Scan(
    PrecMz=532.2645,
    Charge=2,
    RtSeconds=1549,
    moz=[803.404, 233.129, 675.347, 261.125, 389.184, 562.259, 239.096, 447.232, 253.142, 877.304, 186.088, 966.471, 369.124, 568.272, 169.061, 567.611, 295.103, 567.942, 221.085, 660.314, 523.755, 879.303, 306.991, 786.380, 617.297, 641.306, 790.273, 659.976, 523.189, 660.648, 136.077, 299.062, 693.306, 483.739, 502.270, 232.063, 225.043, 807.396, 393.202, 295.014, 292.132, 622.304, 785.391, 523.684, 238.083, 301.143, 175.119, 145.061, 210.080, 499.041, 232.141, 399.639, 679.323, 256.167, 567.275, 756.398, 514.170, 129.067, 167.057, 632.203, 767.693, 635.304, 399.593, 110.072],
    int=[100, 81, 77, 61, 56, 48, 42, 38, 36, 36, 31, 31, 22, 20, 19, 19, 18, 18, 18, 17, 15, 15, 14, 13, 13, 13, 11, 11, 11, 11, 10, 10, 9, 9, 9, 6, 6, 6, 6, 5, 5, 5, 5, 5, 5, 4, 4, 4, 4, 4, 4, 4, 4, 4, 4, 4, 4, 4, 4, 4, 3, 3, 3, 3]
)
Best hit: PYQLDSQGR
Chance of being right: 99%
Also possible: none
Calculated monoisotopic mass: 1062.5094 Da
Explained intensity: 57%
Bonds covered: 7 of 8
Species: Homo sapiens
Order taken from the database: S6-Q7
Fragment annotation:
803.404 y7
233.129 a2
675.347 y6
261.125 b2
389.184 b3
562.259 y5
447.232 y4
186.088 QG internal
966.471 y8
523.755 precursor-17^2
786.380 y7-17
617.297 b5
136.077 imm(Y)
483.739 y8^2
502.270 b4
393.202 y7-18^2
292.132 YQ internal
785.391 y7-18
175.119 y1
232.141 y2

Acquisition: Source species: Homo sapiens. Ion dissociation was performed by HCD.